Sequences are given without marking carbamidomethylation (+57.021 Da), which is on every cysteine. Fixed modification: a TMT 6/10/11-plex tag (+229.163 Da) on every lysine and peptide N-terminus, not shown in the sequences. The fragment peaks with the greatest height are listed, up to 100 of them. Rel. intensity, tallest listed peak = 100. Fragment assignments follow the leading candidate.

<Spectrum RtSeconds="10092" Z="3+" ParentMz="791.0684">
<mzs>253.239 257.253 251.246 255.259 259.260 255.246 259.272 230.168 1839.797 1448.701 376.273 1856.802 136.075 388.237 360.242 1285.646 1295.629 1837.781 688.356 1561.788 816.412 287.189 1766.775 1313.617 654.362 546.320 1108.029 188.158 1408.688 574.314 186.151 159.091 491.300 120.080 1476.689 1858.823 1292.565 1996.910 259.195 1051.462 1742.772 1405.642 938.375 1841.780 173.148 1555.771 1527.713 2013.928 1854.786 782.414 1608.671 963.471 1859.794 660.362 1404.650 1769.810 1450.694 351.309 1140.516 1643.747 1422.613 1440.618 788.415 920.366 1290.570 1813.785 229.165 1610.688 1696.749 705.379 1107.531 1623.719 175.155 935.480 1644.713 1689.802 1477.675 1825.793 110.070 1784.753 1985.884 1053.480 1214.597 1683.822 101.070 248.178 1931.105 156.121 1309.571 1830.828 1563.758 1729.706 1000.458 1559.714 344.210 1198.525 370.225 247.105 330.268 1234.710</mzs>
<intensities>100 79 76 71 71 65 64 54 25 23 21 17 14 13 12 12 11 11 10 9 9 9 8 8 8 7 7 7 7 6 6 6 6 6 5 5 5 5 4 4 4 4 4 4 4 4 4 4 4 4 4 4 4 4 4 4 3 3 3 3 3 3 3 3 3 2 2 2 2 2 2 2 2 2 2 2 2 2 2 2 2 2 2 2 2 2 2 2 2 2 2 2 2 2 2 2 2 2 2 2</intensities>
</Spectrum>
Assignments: no ion series assigned
Sequences that fit: no peptide assigned
Neutral mass: 2370.183 Da

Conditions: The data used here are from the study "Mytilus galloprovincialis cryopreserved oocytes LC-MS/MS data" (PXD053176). The analysed material came from Mytilus galloprovincialis. Sample conditions: material: oocytes; multiplexed conditions: seawater control, DMSO 1.5 M, ethylene glycol 1.5 M, each cryoprotectant with flash freezing or monitored slow freezing; fraction: 7. Digestion was done with trypsin. The measurements were made on LTQ Orbitrap Elite.